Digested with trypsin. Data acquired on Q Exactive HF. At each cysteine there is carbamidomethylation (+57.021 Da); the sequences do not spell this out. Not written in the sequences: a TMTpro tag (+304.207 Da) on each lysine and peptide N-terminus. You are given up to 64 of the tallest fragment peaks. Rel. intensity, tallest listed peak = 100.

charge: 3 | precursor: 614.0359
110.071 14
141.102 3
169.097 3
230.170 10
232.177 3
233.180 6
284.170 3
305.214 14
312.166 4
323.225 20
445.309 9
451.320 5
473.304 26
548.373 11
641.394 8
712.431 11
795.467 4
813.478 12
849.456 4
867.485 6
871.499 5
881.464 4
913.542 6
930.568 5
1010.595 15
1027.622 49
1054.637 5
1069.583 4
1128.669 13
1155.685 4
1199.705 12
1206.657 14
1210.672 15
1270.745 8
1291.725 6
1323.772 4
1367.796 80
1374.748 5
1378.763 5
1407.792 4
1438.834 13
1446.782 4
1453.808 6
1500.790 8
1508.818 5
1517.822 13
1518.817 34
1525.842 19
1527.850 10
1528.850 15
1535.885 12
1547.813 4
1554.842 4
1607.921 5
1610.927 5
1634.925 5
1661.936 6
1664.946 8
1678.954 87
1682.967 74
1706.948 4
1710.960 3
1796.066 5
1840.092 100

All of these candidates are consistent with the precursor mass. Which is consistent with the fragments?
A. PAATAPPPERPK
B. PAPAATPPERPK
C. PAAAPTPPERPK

B, i.e. PAPAATPPERPK.

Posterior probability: 0.99
Ions assigned: 305.21 tag ion; 445.31 a2; 451.32 y1; 473.30 b2; 548.37 y2; 641.39 b4; 712.43 b5; 795.47 b6-18; 813.48 b6; 913.54 y5-17; 930.57 y5; 1010.60 y6-17; 1027.62 y6; 1128.67 y7; 1199.71 y8; 1270.75 y9; 1367.80 y10; 1438.83 y11; 1840.09 prec